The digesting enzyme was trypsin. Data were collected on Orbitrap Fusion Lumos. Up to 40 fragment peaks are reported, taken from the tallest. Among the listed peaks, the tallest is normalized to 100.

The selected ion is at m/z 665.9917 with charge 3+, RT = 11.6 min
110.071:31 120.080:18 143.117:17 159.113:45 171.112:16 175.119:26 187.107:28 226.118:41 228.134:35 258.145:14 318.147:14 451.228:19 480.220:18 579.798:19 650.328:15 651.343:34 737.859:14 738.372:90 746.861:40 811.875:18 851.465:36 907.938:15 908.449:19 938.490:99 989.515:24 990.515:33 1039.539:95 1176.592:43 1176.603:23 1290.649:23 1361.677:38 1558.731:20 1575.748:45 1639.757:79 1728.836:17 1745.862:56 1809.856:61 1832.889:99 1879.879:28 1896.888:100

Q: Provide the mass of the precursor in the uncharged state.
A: First m/z − 1.00728, then × 3: 1994.953 Da.

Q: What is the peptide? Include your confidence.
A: VSGLM(ox)MANHTSISSLFER
ID confidence: very likely, 95%

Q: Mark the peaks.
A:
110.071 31 imm. H
120.080 18 imm. F
143.117 17 internal-GL-CO
159.113 45 a2
171.112 16 internal-GL
175.119 26 y1
187.107 28 b2
226.118 41 y3²⁺
228.134 35 ?
258.145 14 internal-SGL
318.147 14 internal-GLM(ox)
451.228 19 y3
480.220 18 ?
579.798 19 y10-H2O²⁺
650.328 15 ?
651.343 34 y5
737.859 14 y13-H2O²⁺
738.372 90 y6
746.861 40 y13²⁺
811.875 18 y14-NH3²⁺
851.465 36 y7
907.938 15 ?
908.449 19 ?
938.490 99 y8
989.515 24 ?
990.515 33 ?
1039.539 95 y9
1176.592 43 ?
1176.603 23 y10
1290.649 23 y11
1361.677 38 y12
1558.731 20 ?
1575.748 45 y14-CH4SO
1639.757 79 y14
1728.836 17 ?
1745.862 56 y16-CH4SO
1809.856 61 y16
1832.889 99 y17-CH4SO
1879.879 28 y17-NH3
1896.888 100 y17

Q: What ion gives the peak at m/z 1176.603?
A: m/z 1176.603 is y10: the last 10 residues (HTSISSLFER), charge 1+.

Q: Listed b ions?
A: b2.

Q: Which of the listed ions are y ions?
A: y1, y3, y5, y6, y7, y8, y9, y10, y11, y12, y13, y14, y16 and y17.

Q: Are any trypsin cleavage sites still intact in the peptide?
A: Missed sites: 0.